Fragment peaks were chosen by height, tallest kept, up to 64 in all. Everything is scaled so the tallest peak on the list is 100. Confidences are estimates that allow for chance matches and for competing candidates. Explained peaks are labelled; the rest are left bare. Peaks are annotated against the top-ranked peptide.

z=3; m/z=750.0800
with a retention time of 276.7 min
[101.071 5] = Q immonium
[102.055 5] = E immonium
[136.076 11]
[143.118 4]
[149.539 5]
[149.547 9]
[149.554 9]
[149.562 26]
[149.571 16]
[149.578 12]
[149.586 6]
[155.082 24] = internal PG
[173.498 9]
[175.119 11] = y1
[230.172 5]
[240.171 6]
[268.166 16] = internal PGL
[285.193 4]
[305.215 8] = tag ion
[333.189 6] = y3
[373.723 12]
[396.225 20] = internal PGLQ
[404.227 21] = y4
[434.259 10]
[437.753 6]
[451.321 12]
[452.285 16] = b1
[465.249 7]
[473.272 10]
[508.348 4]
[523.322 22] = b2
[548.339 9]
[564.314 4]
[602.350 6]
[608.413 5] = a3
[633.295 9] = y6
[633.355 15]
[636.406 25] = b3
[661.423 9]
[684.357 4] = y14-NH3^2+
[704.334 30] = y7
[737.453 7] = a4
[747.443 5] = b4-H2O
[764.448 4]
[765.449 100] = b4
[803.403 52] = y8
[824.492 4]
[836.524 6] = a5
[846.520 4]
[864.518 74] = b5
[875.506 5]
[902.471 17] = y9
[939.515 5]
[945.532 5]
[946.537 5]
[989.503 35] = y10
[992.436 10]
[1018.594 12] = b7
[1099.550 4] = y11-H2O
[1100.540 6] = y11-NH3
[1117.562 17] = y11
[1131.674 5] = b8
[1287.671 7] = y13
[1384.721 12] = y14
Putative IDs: {"(tmtpro)-FALEVPGLQSVVANDASAR": "99%"}
Modified residues: a TMTpro tag on the N-terminus
Error: -0.1 ppm
Matched intensity: 69%
Cleavages seen: 16 of 18
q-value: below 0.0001
Protein match: tRNA (guanine(26)-N(2))-dimethyltransferase (Trmt1, Q3TX08)
Neutral mass: 2247.218 Da

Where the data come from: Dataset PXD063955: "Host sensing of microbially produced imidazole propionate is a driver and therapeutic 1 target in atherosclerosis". The material is from Mus musculus. The protein sample was treated with trypsin for digestion. Instrument: Orbitrap Fusion; fragmentation: HCD.